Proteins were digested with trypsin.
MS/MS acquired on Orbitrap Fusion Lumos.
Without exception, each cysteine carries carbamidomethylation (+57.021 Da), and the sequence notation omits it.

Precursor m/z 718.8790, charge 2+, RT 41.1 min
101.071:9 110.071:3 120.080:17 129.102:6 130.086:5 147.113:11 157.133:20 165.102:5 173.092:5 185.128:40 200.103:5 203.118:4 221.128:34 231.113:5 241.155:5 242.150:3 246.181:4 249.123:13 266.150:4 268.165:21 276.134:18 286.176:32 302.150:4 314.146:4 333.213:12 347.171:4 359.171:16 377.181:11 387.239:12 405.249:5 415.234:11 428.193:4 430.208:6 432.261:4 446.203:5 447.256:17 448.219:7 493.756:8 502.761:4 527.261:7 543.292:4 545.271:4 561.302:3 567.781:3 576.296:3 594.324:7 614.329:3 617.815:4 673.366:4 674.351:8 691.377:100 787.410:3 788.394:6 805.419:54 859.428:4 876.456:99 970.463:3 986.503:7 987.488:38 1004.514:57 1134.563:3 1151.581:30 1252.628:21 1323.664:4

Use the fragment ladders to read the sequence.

The neutral mass calculated from the precursor m/z 718.8790 and charge 2+ is 1435.743 Da.

Start at 19.018 (water plus a proton) and follow the y series from the C-terminus:
y1 147.113: +128.095 = K
y2 246.181: +99.068 = V
y3 333.213: +87.032 = S
y4 447.256: +114.043 = N
y5 594.324: +147.068 = F
y6 691.377: +97.053 = P
y7 805.419: +114.042 = N
y8 876.456: +71.037 = A
y9 1004.514: +128.058 = Q
y10 1151.581: +147.067 = F
y11 1252.628: +101.047 = T
y12 1323.664: +71.036 = A
Difference between MH+ and the last y ion: 113.09 = L/I

b series (read from the N-terminus; start 1.007, a proton):
b2 185.128: +184.121 = a gap consistent with A + L/I
b3 286.176: +101.048 = T
b5 561.302: +275.126 = a gap consistent with F + Q, or K + M(+15.99)

The assignment is LATFQANPFNSVK, and calculation gives its mass as 1435.746 Da. Telling L from I takes more than these masses.

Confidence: confident, 99%
Assigned peaks:
m/z 147.113: y1
m/z 246.181: y2
m/z 333.213: y3
m/z 447.256: y4
m/z 594.324: y5
m/z 691.377: y6
m/z 805.419: y7
m/z 876.456: y8
m/z 1004.514: y9
m/z 502.761: y9++
m/z 1151.581: y10
m/z 576.296: y10++
m/z 1252.628: y11
m/z 1323.664: y12
m/z 185.128: b2
m/z 286.176: b3
m/z 561.302: b5
m/z 129.102: y1-H2O
m/z 130.086: y1-NH3
m/z 673.366: y6-H2O
m/z 674.351: y6-NH3
m/z 787.410: y7-H2O
m/z 788.394: y7-NH3
m/z 859.428: y8-NH3
m/z 986.503: y9-H2O
m/z 987.488: y9-NH3
m/z 493.756: y9-H2O++
m/z 1134.563: y10-NH3
m/z 567.781: y10-NH3++
m/z 617.815: y11-H2O++
m/z 268.165: b3-H2O
m/z 415.234: b4-H2O
m/z 543.292: b5-H2O
m/z 614.329: b6-H2O
m/z 157.133: a2
m/z 173.092: int. AT
m/z 200.103: int. QA
m/z 221.128: int. TF-CO
m/z 231.113: int. TF-H2O
m/z 249.123: int. TF
m/z 276.134: int. FQ
m/z 314.146: int. QAN
m/z 347.171: int. FQA
m/z 359.171: int. NPF
m/z 377.181: int. TFQ
m/z 430.208: int. ANPF
m/z 446.203: int. PFNS
m/z 448.219: int. ATFQ
m/z 545.271: int. PFNSV
m/z 101.071: imm. Q
m/z 120.080: imm. F